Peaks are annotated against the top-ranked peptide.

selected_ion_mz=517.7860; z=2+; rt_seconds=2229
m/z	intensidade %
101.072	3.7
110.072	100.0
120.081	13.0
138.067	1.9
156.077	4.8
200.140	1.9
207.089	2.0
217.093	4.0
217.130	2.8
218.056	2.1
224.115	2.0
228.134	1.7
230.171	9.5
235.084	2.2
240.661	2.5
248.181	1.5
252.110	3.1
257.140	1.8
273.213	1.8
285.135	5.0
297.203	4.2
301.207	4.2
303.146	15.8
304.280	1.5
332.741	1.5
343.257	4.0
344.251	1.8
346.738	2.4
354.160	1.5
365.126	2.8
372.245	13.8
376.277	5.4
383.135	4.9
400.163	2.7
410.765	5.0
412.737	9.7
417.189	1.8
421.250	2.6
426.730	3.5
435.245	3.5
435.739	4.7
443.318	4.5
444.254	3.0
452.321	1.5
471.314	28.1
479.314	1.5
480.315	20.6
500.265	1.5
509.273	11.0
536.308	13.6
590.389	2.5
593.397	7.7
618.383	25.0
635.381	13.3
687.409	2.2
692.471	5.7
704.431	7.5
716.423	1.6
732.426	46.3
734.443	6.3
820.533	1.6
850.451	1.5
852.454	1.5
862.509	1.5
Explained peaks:
303.146	y2 +HF
417.189	y3 +N
301.207	b1 +(tmt)-A
372.245	b2 +A
471.314	b3 +V
618.383	b4 +F
732.426	b5 +N
435.245	b6^2 +H
285.135	y2-18
400.163	y3-17
852.454	b6-17
426.730	b6-17^2
273.213	a1
344.251	a2
443.318	a3
590.389	a4
704.431	a5
509.273	precursor-17^2
224.115	int NH-28
252.110	int NH
110.072	Imm-H
120.081	Imm-F
230.171	cleaved tag
Proposed peptides:
1. (tmt)-AAVFNHF (0.98)
Monoisotopic mass: 1033.5548 Da
Species: Rattus norvegicus
Precursor neutral mass: 1033.557 Da
Order not shown by the fragments: none

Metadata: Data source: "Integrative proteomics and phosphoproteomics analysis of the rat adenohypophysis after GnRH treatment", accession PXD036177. Material from Rattus norvegicus was analysed. Peptides were generated by digestion with trypsin. The instrument was Q Exactive HF, and the fragmentation method was HCD.